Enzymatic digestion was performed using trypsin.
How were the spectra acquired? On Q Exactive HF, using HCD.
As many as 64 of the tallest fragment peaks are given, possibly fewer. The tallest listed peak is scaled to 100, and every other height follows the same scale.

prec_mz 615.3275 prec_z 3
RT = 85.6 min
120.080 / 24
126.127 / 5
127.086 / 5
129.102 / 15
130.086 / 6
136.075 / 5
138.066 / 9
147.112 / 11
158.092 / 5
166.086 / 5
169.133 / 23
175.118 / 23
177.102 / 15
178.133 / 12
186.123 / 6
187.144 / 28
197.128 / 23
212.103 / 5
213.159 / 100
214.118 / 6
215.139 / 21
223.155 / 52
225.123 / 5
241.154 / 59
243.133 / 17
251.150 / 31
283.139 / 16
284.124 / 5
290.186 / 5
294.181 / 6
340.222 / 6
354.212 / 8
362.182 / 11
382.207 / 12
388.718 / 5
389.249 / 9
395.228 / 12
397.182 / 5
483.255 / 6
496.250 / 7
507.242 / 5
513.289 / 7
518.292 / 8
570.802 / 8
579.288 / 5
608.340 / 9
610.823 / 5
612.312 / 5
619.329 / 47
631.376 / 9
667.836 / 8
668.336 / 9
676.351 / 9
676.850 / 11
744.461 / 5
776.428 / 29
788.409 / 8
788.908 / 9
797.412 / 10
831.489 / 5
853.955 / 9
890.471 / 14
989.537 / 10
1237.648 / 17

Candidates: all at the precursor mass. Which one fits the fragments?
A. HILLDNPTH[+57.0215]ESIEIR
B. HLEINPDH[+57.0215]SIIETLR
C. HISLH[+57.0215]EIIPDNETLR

Final answer: B, HLEINPDH[+57.0215]SIIETLR.

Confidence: very likely, 90%
Fragment matches: [(158.092, "y1-NH3"), (175.118, "y1"), (186.123, "y3-H2O^2"), (223.155, "a2"), (251.150, "b2"), (362.182, "b3-H2O"), (389.249, "y3"), (507.242, "b8^2"), (513.289, "y8^2"), (518.292, "y4"), (570.802, "y9^2"), (619.329, "y10^2"), (631.376, "y5"), (667.836, "y11-NH3^2"), (668.336, "y11-NH3^2 iso1"), (676.351, "y11^2"), (676.850, "y11^2 iso1"), (744.461, "y6"), (788.409, "y13-H2O^2"), (788.908, "y13-H2O^2 iso1"), (797.412, "y13^2"), (831.489, "y7"), (853.955, "y14^2"), (1237.648, "y10")]